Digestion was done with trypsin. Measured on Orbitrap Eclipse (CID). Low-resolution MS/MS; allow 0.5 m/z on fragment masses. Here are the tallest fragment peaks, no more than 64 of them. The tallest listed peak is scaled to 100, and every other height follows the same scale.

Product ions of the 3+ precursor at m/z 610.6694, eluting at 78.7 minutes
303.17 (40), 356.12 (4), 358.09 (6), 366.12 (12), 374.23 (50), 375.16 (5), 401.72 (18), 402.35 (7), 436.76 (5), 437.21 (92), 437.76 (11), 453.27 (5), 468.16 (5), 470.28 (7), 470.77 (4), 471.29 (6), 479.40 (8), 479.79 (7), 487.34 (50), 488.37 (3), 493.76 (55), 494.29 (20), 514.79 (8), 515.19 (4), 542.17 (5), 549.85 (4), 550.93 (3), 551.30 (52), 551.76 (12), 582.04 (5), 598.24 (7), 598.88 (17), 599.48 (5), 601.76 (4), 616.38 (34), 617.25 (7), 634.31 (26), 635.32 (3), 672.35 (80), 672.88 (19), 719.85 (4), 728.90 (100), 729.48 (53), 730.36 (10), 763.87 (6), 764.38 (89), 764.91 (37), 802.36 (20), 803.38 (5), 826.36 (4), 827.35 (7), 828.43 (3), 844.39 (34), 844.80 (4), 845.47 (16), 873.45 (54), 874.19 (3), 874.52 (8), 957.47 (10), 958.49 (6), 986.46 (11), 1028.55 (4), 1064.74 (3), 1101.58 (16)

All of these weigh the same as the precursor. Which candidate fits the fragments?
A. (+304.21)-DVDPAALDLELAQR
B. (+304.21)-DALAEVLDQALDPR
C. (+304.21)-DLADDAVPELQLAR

Answer A: (+304.21)-DVDPAALDLELAQR. Series b and y, matched ions: 17 for A, 0 for B and 5 for C.

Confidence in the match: confident, 99%
Fragment assignments:
303.17  y2 +QR
374.23  y3 +A
487.34  y4 +L
616.38  y5 +E
729.48  y6 +L
844.39  y7 +D
957.47  y8 +L
479.40  y8++
1028.55  y9 +A
514.79  y9++
634.31  b3 +(+304.21)-DVD
366.12  b4++ +P
802.36  b5 +A
401.72  b5++
873.45  b6 +A
986.46  b7 +L
493.76  b7++
1101.58  b8 +D
551.30  b8++
672.35  b10++ +LE
728.90  b11++ +L
764.38  b12++ +A
719.85  b11-H2O++
598.88  y11++ or b9-H2O++
375.16  y3 M+1
488.37  y4 M+1
617.25  y5 M+1
635.32  b3 M+1
730.36  y6 M+1
803.38  b5 M+1
958.49  y8 M+1